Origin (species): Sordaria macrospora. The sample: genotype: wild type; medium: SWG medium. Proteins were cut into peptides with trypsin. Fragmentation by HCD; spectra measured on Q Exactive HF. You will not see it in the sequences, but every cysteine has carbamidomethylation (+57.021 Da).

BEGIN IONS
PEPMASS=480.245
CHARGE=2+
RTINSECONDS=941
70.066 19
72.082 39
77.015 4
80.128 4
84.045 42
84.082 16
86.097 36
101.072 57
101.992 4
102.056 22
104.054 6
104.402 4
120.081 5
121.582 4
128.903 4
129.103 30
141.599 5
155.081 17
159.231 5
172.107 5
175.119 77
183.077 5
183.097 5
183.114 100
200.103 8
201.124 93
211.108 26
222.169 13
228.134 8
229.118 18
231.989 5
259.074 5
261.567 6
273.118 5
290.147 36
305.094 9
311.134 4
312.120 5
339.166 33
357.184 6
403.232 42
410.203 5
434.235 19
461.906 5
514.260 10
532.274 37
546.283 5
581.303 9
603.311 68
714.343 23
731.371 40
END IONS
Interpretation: EVQAEIDR
Reliability: 99%
PTMs: none
Elemental formula: C39H66N12O16
Calculated mass: 958.4720 Da
Explained intensity: 70%
Cleavages seen: 6 of 7
Protein's organism: Sordaria macrospora
Measured neutral mass: 958.475 Da
Peak labels:
- 72.082: imm. V
- 84.045: imm. E-H2O
- 86.097: imm. L/I
- 101.072: imm. Q
- 102.056: a1
- 172.107: int. QA-CO
- 175.119: y1
- 200.103: int. QA
- 201.124: a2
- 211.108: b2-H2O
- 228.134: int. VQ
- 229.118: b2
- 273.118: y2-NH3
- 290.147: y2
- 339.166: b3-H2O
- 357.184: y6-H2O²⁺
- 403.232: y3
- 410.203: b4-H2O
- 514.260: y4-H2O
- 532.274: y4
- 603.311: y5
- 714.343: y6-NH3
- 731.371: y6